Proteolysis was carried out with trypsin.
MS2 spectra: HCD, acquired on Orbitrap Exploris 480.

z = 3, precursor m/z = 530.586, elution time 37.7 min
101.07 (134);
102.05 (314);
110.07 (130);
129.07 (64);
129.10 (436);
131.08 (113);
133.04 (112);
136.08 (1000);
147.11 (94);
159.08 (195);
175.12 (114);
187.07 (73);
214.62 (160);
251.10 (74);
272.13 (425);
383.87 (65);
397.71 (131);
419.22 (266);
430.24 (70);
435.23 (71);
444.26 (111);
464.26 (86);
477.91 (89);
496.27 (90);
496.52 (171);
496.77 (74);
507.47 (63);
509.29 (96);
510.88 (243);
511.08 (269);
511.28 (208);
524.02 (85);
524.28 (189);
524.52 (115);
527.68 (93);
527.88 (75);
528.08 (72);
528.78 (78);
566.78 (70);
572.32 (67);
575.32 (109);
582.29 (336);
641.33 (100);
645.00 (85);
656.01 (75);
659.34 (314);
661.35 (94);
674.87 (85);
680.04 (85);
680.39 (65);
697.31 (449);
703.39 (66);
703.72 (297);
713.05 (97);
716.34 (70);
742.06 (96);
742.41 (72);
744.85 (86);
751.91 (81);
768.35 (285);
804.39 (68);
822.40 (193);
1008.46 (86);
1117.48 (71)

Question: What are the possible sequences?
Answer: TGSKVGEYADYGSQK
How sure: 0.99

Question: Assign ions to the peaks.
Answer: {"imm(Q)": 101.07, "imm(E)": 102.05, "y1-18": 129.10, "a2": 131.08, "imm(Y)": 136.08, "y1": 147.11, "b2": 159.08, "y4": 419.22, "y5": 582.29, "b7-18": 641.33, "b7": 659.34, "y6": 697.31, "y13(2+)": 716.34, "y14(2+)": 744.85, "y7": 768.35, "b8-18": 804.39, "b8": 822.40, "b10": 1008.46, "y10": 1117.48}

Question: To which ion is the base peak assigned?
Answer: m/z 136.08 = imm(Y); the immonium ion of tyrosine.

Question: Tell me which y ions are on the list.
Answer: y1, y4, y5, y6, y7, y10, y13 and y14.

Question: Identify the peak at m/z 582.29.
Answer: m/z 582.29 represents y5, namely the last 5 residues (YGSQK), charge 1+.